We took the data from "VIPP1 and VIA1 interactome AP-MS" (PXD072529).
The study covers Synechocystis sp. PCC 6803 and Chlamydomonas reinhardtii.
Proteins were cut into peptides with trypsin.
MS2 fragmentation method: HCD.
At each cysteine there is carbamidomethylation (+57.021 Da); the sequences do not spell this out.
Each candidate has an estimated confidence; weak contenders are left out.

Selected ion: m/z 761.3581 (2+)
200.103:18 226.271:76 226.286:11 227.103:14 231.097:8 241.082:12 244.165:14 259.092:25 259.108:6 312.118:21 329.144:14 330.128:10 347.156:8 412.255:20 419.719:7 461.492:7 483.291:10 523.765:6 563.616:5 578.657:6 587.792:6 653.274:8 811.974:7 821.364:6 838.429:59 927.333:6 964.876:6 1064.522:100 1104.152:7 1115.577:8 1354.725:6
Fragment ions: y2 +PK 244.17, y4 +PA 412.26, y5 +A 483.29, y8 +PEE 838.43, y8^2+ 419.72, y10 +PE 1064.52, b2 +EE 259.09, b3 +A 330.13, y10-H2O^2+ 523.77, y11-H2O^2+ 587.79, b2-H2O 241.08, b3-H2O 312.12, a2 231.10, int AQ 200.10, int PE 227.10, int EAQ 329.14, int PEPEEA 653.27
Peptide: EEAQPEPEEAPAPK
Certainty: 0.99
Other possibilities: -
PTMs: none | Precursor mass error: +1.4 ppm | Matched intensity: 68% | Bond coverage: 7 of 13 | From protein: Uncharacterized protein (CHLRE_02g081250v5, A0A2K3E0L8) | Position in protein: 371-384 | Protein's organism: Chlamydomonas reinhardtii | Precursor neutral mass: 1520.702 Da